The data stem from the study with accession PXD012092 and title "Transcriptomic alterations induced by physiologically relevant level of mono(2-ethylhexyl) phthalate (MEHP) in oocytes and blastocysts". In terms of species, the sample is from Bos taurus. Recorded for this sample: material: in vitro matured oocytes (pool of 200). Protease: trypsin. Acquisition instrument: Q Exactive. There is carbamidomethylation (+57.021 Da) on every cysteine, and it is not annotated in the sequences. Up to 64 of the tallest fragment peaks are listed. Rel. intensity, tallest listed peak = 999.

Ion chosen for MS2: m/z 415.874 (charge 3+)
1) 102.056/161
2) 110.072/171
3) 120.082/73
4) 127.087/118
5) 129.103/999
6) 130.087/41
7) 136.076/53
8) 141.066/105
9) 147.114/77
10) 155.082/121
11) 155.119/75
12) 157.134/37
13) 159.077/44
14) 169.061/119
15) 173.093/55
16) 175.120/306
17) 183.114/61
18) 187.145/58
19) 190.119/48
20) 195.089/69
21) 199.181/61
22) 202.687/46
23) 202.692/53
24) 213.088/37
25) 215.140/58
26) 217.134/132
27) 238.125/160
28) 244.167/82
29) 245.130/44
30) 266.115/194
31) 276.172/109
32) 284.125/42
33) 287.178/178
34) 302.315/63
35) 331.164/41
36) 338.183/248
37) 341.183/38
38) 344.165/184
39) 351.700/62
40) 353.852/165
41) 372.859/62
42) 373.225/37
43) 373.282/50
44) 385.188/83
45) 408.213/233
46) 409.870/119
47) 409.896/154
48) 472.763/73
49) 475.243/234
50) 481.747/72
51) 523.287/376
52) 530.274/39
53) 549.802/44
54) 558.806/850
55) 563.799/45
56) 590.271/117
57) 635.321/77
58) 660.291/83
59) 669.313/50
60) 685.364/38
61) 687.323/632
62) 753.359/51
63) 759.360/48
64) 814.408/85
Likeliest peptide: EGPFKPDHYR 0.99
Modified residues: none | Formula: C57H80N16O16 | Theoretical neutral mass: 1244.5938 Da | Backbone bonds with an ion: 9 of 9 | Protein match: Adenosylhomocysteinase (AHCY, Q3MHL4) | Measured neutral mass: 1244.600 Da
Explained peaks: y1 +R at 175.120 | y2 +Y at 338.183 | y3 +H at 475.243 | y3++ at 238.125 | y4 +D at 590.271 | y5 +P at 687.323 | y5++ at 344.165 | y6++ +K at 408.213 | y7++ +F at 481.747 | y8++ +P at 530.274 | y8+++ at 353.852 | y9+++ +G at 372.859 | b3 +EGP at 284.125 | y5-H2O at 669.313 | b2-H2O at 169.061 | b3-H2O at 266.115 | b7-H2O at 753.359 | a1 at 102.056 | a2 at 159.077 | precursor-H2O+++ at 409.870 | internal KPD at 341.183 | internal PFK at 373.225 | imm H at 110.072 | imm F at 120.082 | imm Y at 136.076